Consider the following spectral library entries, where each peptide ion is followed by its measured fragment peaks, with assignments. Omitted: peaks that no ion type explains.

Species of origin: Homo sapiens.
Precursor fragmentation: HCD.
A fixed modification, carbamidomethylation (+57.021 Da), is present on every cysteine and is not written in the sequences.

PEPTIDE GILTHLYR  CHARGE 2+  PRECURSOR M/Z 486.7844
(689.372, 100) [y_5]  (143.118, 75) [a_2]  (802.458, 70) [y_6]
(588.324, 64) [y_4]  (451.265, 51) [y_3]  (294.666, 49) [y_4^2]
(175.119, 23) [y_1]  (171.112, 22) [b_2]  (338.181, 22) [y_2]
(110.071, 20) [imm H]  (352.195, 12) [internal LTH]  (239.114, 11) [internal TH]
(345.189, 11) [y_5^2]  (336.182, 9) [y_5-18^2]  (401.729, 9) [y_6^2]
(251.150, 7) [internal HL]  (672.343, 6) [y_5-17]  (158.092, 4) [y_1-17]
P(correct): 99%